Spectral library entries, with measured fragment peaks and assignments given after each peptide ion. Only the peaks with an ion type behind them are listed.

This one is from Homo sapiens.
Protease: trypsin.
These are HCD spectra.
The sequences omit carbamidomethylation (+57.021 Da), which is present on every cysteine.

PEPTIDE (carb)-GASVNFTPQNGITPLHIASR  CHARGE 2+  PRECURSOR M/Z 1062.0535
172.071|5.9 <b2>
175.119|4.0 <y1>
226.118|9.1 <internal PQ>
231.110|2.8 <a3>
241.093|46.9 <b3-H2O>
259.103|28.0 <b3>
262.119|5.6 <internal NF>
262.150|5.1 <y2>
301.151|4.9 <internal SVN>
333.188|13.4 <y3>
340.162|47.5 <b4-H2O>
358.172|12.0 <b4>
363.167|4.3 <internal NFT>
446.272|10.0 <y4>
472.216|4.0 <b5>
583.327|14.4 <y5>
619.286|21.0 <b6>
702.388|10.2 <y13²⁺>
793.466|36.2 <y7>
894.515|20.9 <y8>
1007.597|3.0 <y9>
1064.617|17.7 <y10>
1178.658|13.0 <y11>
1386.730|13.0 <y13-NH3>
1403.778|100.0 <y13>
1504.835|21.4 <y14>
1765.922|6.1 <y16>
How sure: 99%